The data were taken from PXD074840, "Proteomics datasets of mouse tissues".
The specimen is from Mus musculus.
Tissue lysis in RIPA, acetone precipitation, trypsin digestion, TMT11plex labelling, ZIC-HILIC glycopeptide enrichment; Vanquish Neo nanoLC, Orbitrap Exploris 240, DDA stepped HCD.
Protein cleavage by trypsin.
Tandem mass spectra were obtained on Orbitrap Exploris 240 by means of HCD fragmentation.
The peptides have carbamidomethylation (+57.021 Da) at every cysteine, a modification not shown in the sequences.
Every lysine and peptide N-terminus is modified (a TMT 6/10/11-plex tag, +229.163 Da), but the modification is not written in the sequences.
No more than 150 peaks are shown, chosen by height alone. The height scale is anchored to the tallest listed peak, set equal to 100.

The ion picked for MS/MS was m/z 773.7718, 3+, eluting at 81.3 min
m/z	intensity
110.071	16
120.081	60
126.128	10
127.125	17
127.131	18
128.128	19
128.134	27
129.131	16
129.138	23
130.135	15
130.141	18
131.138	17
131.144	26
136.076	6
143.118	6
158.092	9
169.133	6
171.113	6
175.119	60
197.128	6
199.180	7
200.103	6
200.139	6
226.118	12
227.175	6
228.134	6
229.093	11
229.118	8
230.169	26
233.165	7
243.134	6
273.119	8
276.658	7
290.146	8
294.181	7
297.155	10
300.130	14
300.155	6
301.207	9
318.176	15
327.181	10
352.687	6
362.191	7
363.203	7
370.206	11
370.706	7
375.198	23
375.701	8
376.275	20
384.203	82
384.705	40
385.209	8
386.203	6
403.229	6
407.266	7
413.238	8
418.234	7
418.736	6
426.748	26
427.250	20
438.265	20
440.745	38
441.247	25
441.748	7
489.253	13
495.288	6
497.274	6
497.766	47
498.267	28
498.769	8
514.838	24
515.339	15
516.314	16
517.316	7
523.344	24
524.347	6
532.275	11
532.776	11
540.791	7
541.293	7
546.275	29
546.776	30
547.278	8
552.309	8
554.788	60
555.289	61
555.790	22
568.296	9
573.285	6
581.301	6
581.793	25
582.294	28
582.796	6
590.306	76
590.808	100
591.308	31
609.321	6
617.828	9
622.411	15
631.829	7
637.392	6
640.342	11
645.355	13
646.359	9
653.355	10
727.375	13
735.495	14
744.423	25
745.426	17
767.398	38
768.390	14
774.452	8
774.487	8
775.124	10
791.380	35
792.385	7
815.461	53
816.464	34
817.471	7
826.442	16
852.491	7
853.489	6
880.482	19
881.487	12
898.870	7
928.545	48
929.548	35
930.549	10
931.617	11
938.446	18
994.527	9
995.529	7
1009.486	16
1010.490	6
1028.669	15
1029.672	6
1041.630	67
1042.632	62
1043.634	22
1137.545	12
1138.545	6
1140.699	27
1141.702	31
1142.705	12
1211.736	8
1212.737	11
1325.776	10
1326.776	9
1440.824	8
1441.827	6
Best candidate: AHGGTNINNAVLLAVELLDR [confident]
Modifications: only the fixed ones
Calculated mass: 2318.2909 Da
Error: +1.1 ppm
Explained intensity: 75%
Bond coverage: 19 of 19
Source protein: Inter alpha-trypsin inhibitor, heavy chain 4 (Itih4, A6X935)
Residues: 346-365
Matched peaks: 110.07 = immonium H; 126.13 = reporter; 127.13 = reporter; 127.13 = reporter; 128.13 = reporter; 128.13 = reporter; 129.13 = reporter; 129.14 = reporter; 130.14 = reporter; 130.14 = reporter; 131.14 = reporter; 131.14 = reporter; 143.12 = int AV-CO; 158.09 = y(1)-NH3+; 171.11 = int AV; 175.12 = y(1)+; 199.18 = int LL-CO; 200.14 = int NI-CO; 227.18 = int LL; 228.13 = int NI; 229.09 = int NN; 229.12 = int VE; 230.17 = tag ion; 243.13 = int EL; 273.12 = y(2)-NH3+; 276.66 = b(4)++; 290.15 = y(2)+; 300.13 = int NNA; 300.16 = int AVE; 301.21 = b(1)+; 318.18 = b(5)-H2O++; 327.18 = b(5)++; 375.20 = b(6)-H2O++; 375.70 = b(6)-H2O++ M+1; 384.20 = b(6)++; 384.71 = b(6)++ M+1; 385.21 = b(6)++ M+2; 386.20 = y(3)-NH3+; 403.23 = y(3)+; 413.24 = int LAVE; 438.27 = b(2)+; 440.75 = b(7)++; 441.25 = b(7)++ M+1; 441.75 = b(7)++ M+2; 489.25 = b(8)-NH3++; 495.29 = b(3)+; 497.77 = b(8)++; 498.27 = b(8)++ M+1; 498.77 = b(8)++ M+2; 516.31 = y(4)+; 517.32 = y(4)+ M+1; 546.28 = b(9)-NH3++; 546.78 = b(9)-NH3++ M+1; 547.28 = b(9)-NH3++ M+2; 552.31 = b(4)+; 554.79 = b(9)++; 555.29 = b(9)++ M+1; 555.79 = b(9)++ M+2; 581.30 = b(10)-H2O++; 581.79 = b(10)-NH3++; 582.29 = b(10)-NH3++ M+1; 582.80 = b(10)-NH3++ M+2; 590.31 = b(10)++; 590.81 = b(10)++ M+1; 591.31 = b(10)++ M+2; 645.36 = y(5)+; 646.36 = y(5)+ M+1; 653.36 = b(5)+; 744.42 = y(6)+; 745.43 = y(6)+ M+1; 767.40 = b(6)+; 815.46 = y(7)+; 816.46 = y(7)+ M+1; 817.47 = y(7)+ M+2; 852.49 = a(7)+; 853.49 = a(7)+ M+1; 880.48 = b(7)+; 881.49 = b(7)+ M+1; 928.55 = y(8)+; 929.55 = y(8)+ M+1; 930.55 = y(8)+ M+2; 994.53 = b(8)+; 995.53 = b(8)+ M+1; 1041.63 = y(9)+; 1042.63 = y(9)+ M+1; 1043.63 = y(9)+ M+2; 1140.70 = y(10)+; 1141.70 = y(10)+ M+1; 1142.71 = y(10)+ M+2; 1211.74 = y(11)+; 1212.74 = y(11)+ M+1; 1325.78 = y(12)+; 1326.78 = y(12)+ M+1